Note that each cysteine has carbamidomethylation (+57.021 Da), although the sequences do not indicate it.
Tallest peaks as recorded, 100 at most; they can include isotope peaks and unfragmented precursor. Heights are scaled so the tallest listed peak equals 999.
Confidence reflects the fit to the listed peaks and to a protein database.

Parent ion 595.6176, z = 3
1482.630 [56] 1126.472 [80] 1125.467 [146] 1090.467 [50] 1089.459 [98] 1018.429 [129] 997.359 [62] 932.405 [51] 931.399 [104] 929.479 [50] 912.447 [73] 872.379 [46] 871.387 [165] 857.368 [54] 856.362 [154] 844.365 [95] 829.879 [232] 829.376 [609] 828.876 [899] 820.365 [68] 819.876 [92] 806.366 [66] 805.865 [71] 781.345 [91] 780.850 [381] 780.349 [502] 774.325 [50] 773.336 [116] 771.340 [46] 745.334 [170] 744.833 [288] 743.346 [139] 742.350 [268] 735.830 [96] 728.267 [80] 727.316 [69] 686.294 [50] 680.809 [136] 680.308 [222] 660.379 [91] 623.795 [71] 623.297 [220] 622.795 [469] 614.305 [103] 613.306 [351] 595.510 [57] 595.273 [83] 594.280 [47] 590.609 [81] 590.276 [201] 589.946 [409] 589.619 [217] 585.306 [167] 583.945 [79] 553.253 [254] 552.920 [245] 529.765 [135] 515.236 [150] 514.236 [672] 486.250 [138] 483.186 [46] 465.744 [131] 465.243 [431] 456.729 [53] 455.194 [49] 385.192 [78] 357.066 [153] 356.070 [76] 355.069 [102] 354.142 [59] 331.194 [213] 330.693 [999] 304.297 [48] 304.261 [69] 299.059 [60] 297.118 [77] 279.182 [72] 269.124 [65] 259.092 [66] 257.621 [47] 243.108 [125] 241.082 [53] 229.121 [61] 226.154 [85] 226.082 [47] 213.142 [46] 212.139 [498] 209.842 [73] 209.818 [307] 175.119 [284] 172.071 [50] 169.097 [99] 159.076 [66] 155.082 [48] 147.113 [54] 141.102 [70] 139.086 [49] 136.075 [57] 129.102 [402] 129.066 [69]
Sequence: KPAEDGEEPGDTRLDR [99%]
Mods: none | Elemental formula: C72H117N23O30 | Calculated mass: 1783.8337 Da | Error: -1.5 ppm | Matched intensity: 61% | Cleavages seen: 9 of 15 | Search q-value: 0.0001 | Protein's organism: Toxoplasma gondii | Neutral mass: 1783.831 Da | Order not shown by the fragments: G6-E7, P9-D11, T12-D15
Matched peaks:
175.119	y1 +R
660.379	y5
330.693	y5²⁺
929.479	y8 +PGD
465.243	y8²⁺
529.765	y9²⁺ +E
622.795	y11²⁺ +GE
680.308	y12²⁺ +D
744.833	y13²⁺ +E
780.349	y14²⁺ +A
828.876	y15²⁺ +P
552.920	y15³⁺
226.154	b2 +KP
727.316	b7
856.362	b8 +E
1125.467	b11 +PGD
805.865	b15²⁺
912.447	y8-NH3
456.729	y8-NH3²⁺
735.830	y13-H2O²⁺
771.340	y14-H2O²⁺
819.876	y15-H2O²⁺
820.365	y15-NH3²⁺
279.182	b3-H2O
589.619	prec-H2O³⁺
589.946	prec-NH3³⁺
141.102	int(PA-CO)
155.082	int(PG)
169.097	int(PA)
241.082	int(EE-H2O)
259.092	int(EE)
331.194	y5²⁺+i
465.744	y8²⁺+i
553.253	y15³⁺+i
590.276	prec-NH3³⁺+i
590.609	prec-NH3³⁺+2i
623.297	y11²⁺+i
623.795	y11²⁺+2i
680.809	y12²⁺+i
745.334	y13²⁺+i
780.850	y14²⁺+i
781.345	y14²⁺+2i
806.366	b15²⁺+i
829.376	y15²⁺+i
829.879	y15²⁺+2i
857.368	b8+i
1126.472	b11+i

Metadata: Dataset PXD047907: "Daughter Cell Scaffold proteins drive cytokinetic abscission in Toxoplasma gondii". Species: Toxoplasma gondii GT1. Sample details: material: tachyzoites. Cleavage enzyme: trypsin. Spectra were acquired on Q Exactive.